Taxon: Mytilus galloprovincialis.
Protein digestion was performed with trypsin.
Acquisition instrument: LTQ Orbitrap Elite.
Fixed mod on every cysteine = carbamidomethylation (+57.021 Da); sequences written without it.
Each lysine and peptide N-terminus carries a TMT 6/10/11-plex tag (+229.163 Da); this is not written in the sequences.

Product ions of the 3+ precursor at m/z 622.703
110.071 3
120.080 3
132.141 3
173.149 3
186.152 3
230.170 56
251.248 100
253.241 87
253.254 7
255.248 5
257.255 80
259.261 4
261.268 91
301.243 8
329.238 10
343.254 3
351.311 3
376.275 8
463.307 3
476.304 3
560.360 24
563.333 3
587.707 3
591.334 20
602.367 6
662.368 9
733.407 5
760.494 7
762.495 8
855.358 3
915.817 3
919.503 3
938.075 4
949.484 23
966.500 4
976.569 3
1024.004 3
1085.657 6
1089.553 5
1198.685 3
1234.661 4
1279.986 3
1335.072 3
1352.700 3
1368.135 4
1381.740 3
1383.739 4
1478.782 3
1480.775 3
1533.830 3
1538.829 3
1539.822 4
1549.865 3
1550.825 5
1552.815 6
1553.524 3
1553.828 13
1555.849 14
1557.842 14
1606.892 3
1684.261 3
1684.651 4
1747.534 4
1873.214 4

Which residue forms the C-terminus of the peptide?
K = lysine.

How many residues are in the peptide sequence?
11 residues long.

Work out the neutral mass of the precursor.
From (m/z − 1.00728) × 3 we get 1865.087 Da.

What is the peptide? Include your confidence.
VFDAATDKPSK
Confidence in the match: 99%

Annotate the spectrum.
[(230.170, "intact tag"), (560.360, "y3"), (949.484, "b7"), (591.334, "b3"), (329.238, "b1"), (662.368, "b4"), (376.275, "y1"), (301.243, "a1"), (733.407, "b5"), (120.080, "imm F"), (463.307, "y2"), (563.333, "a3"), (476.304, "b2")]